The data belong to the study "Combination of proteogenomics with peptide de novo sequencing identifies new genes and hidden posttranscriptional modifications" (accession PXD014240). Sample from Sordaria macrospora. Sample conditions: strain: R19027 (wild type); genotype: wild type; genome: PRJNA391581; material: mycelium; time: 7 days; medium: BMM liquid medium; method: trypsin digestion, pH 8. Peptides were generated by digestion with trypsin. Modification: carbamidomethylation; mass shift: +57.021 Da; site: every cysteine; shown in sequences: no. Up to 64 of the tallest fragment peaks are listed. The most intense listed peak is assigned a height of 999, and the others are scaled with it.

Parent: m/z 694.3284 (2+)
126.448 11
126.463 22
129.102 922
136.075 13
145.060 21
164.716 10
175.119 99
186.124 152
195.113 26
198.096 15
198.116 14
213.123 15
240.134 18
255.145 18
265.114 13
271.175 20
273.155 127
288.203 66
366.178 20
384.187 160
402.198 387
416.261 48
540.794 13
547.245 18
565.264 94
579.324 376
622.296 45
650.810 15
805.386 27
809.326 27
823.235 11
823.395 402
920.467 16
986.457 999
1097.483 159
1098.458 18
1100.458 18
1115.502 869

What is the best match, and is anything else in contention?
1) SGKEYEDYQLR	0.99

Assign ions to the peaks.
175.12: y(1) +R, 288.20: y(2) +L, 416.26: y(3) +Q, 579.32: y(4) +Y, 823.40: y(6) +ED, 986.46: y(7) +Y, 1115.50: y(8) +E, 622.30: y(9)^2 +K, 650.81: y(10)^2 +G, 145.06: b(2) +SG, 273.16: b(3) +K, 402.20: b(4) +E, 565.26: b(5) +Y, 809.33: b(7) +ED, 1100.46: b(9) +YQ, 271.18: y(2)-NH3, 805.39: y(6)-H2O, 1097.48: y(8)-H2O, 255.15: b(3)-H2O, 384.19: b(4)-H2O, 547.25: b(5)-H2O, 186.12: int GK, 136.08: imm(Y)

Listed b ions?
b2, b3, b4, b5, b7 and b9.

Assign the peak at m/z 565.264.
That peak, m/z 565.264, is b(5): the first 5 residues (SGKEY), charge 1+.

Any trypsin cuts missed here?
Yes, 1; the enzyme did not cut after K3.

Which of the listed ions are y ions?
y1, y2, y3, y4, y6, y7, y8, y9 and y10.